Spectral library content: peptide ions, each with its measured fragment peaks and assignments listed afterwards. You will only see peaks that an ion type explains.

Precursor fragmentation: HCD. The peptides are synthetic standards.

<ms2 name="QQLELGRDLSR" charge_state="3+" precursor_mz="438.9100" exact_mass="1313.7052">
<peaks>
<p mz="175.119" intensity="3" annotation="y1+"/>
<p mz="240.098" intensity="8" annotation="b2-NH3+"/>
<p mz="257.125" intensity="1" annotation="b2+"/>
<p mz="352.196" intensity="17" annotation="y6++"/>
<p mz="353.181" intensity="5" annotation="b3-NH3+"/>
<p mz="353.537" intensity="2" annotation="y9+++"/>
<p mz="375.236" intensity="1" annotation="y3+"/>
<p mz="408.738" intensity="24" annotation="y7++"/>
<p mz="432.906" intensity="100" annotation="precursor-H2O+++"/>
<p mz="464.250" intensity="4" annotation="y8-H2O++"/>
<p mz="473.260" intensity="26" annotation="y8++"/>
<p mz="482.222" intensity="2" annotation="b4-NH3+"/>
<p mz="529.803" intensity="26" annotation="y9++"/>
<p mz="584.828" intensity="27" annotation="y10-H2O++"/>
<p mz="593.830" intensity="2" annotation="y10++"/>
</peaks>
</ms2>
Confidence: 0.99

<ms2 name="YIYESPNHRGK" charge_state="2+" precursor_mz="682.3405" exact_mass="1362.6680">
<peaks>
<p mz="129.102" intensity="2" annotation="y1-H2O+"/>
<p mz="136.076" intensity="12" annotation="imm(Y)"/>
<p mz="204.134" intensity="3" annotation="y2+"/>
<p mz="249.160" intensity="48" annotation="a2+"/>
<p mz="265.118" intensity="1" annotation="internal YE-CO"/>
<p mz="277.154" intensity="32" annotation="b2+"/>
<p mz="293.113" intensity="7" annotation="internal YE"/>
<p mz="360.235" intensity="5" annotation="y3+"/>
<p mz="362.136" intensity="2" annotation="internal YES-H2O"/>
<p mz="380.145" intensity="7" annotation="internal YES"/>
<p mz="398.215" intensity="7" annotation="y7++"/>
<p mz="406.196" intensity="3" annotation="internal IYE"/>
<p mz="440.217" intensity="12" annotation="b3+"/>
<p mz="453.730" intensity="1" annotation="y8-H2O++"/>
<p mz="462.737" intensity="4" annotation="y8++"/>
<p mz="493.228" intensity="1" annotation="internal IYES"/>
<p mz="497.294" intensity="4" annotation="y4+"/>
<p mz="535.261" intensity="6" annotation="y9-H2O++"/>
<p mz="535.761" intensity="7" annotation="y9-H2O++ isotope"/>
<p mz="541.266" intensity="4" annotation="a4+"/>
<p mz="544.268" intensity="100" annotation="y9++"/>
<p mz="569.261" intensity="12" annotation="b4+"/>
<p mz="580.778" intensity="5" annotation="b9++"/>
<p mz="591.804" intensity="1" annotation="y10-H2O++"/>
<p mz="592.297" intensity="2" annotation="y10-NH3++"/>
<p mz="600.809" intensity="15" annotation="y10++"/>
<p mz="609.285" intensity="3" annotation="b10++"/>
<p mz="611.341" intensity="2" annotation="y5+"/>
<p mz="628.297" intensity="6" annotation="a5+"/>
<p mz="638.281" intensity="3" annotation="b5-H2O+"/>
<p mz="656.289" intensity="6" annotation="b5+"/>
<p mz="673.337" intensity="51" annotation="precursor-H2O++"/>
<p mz="673.834" intensity="76" annotation="precursor-NH3++"/>
<p mz="691.369" intensity="1" annotation="y6-NH3+"/>
<p mz="708.390" intensity="42" annotation="y6+"/>
<p mz="777.413" intensity="2" annotation="y7-H2O+"/>
<p mz="778.400" intensity="2" annotation="y7-NH3+"/>
<p mz="795.422" intensity="38" annotation="y7+"/>
<p mz="906.451" intensity="2" annotation="y8-H2O+"/>
<p mz="907.440" intensity="1" annotation="y8-NH3+"/>
<p mz="924.465" intensity="21" annotation="y8+"/>
<p mz="1004.447" intensity="2" annotation="b8+"/>
<p mz="1087.527" intensity="47" annotation="y9+"/>
<p mz="1160.549" intensity="3" annotation="b9+"/>
</peaks>
</ms2>
Confidence: 0.99

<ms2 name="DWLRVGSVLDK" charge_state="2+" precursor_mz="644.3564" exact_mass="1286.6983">
<peaks>
<p mz="129.102" intensity="25" annotation="y1-H2O+"/>
<p mz="130.086" intensity="7" annotation="y1-NH3+"/>
<p mz="147.113" intensity="30" annotation="y1+"/>
<p mz="213.159" intensity="2" annotation="internal VL"/>
<p mz="229.118" intensity="2" annotation="internal LD"/>
<p mz="244.128" intensity="4" annotation="y2-H2O+"/>
<p mz="262.140" intensity="33" annotation="y2+"/>
<p mz="274.119" intensity="5" annotation="a2+"/>
<p mz="284.102" intensity="2" annotation="b2-H2O+"/>
<p mz="302.114" intensity="9" annotation="b2+"/>
<p mz="375.224" intensity="13" annotation="y3+"/>
<p mz="398.708" intensity="2" annotation="b7-H2O++"/>
<p mz="474.291" intensity="2" annotation="y4+"/>
<p mz="493.803" intensity="5" annotation="y9++"/>
<p mz="561.321" intensity="2" annotation="y5+"/>
<p mz="571.301" intensity="11" annotation="b4+"/>
<p mz="586.843" intensity="100" annotation="y10++"/>
<p mz="618.345" intensity="4" annotation="y6+"/>
<p mz="635.355" intensity="22" annotation="precursor-H2O++"/>
<p mz="635.846" intensity="30" annotation="precursor-NH3++"/>
<p mz="670.368" intensity="4" annotation="b5+"/>
<p mz="717.414" intensity="7" annotation="y7+"/>
<p mz="796.416" intensity="2" annotation="b7-H2O+"/>
<p mz="814.421" intensity="5" annotation="b7+"/>
<p mz="856.494" intensity="2" annotation="y8-NH3+"/>
<p mz="873.515" intensity="3" annotation="y8+"/>
<p mz="885.493" intensity="3" annotation="a8+"/>
<p mz="913.489" intensity="25" annotation="b8+"/>
<p mz="969.566" intensity="2" annotation="y9-NH3+"/>
<p mz="986.601" intensity="5" annotation="y9+"/>
<p mz="998.579" intensity="4" annotation="a9+"/>
<p mz="1026.574" intensity="35" annotation="b9+"/>
<p mz="1141.602" intensity="43" annotation="b10+"/>
</peaks>
</ms2>
Confidence: 0.99